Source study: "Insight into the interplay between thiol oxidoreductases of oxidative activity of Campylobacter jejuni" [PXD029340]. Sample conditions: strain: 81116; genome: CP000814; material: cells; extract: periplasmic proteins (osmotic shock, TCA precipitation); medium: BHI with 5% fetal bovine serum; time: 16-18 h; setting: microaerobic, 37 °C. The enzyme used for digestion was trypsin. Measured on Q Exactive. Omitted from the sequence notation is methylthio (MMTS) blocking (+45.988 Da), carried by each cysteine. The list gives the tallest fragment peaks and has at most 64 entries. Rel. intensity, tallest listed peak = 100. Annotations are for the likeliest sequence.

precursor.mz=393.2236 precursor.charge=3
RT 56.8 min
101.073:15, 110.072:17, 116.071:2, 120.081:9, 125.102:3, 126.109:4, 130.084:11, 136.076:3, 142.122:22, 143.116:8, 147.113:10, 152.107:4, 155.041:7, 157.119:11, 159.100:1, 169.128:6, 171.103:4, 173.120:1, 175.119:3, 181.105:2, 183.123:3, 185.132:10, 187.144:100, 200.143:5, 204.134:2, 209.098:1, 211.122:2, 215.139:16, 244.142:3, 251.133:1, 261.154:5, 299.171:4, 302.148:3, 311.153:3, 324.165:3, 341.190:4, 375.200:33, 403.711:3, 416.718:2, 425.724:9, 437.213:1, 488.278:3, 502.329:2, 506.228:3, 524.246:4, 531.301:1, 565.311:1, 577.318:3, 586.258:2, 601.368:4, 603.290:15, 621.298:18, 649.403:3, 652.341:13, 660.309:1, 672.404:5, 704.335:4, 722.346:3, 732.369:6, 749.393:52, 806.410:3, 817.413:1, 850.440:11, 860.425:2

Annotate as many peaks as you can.
- y1, 147.113
- y4, 565.311
- y5, 652.341
- y6, 749.393
- y6++, 375.200
- y7, 850.440
- y7++, 425.724
- b2, 215.139
- y6-NH3, 732.369
- y7-H2O++, 416.718
- a2, 187.144
- int(SR), 244.142
- int(PSR), 341.190
- int(PSRFD), 603.290
- immonium F, 120.081

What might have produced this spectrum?
TLITPSRFDK
Match confidence: 0.99
Next best: none

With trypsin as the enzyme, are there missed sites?
1, C-terminal to R7.

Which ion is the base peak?
The ion a2 accounts for m/z 187.144: the first 2 residues (TL), charge 1+, minus CO.

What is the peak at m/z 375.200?
What appears at m/z 375.200 is y6++, namely the last 6 residues (PSRFDK), charge 2+.

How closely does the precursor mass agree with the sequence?
From the calculated m/z, 393.2240, an error of -1.1 ppm follows.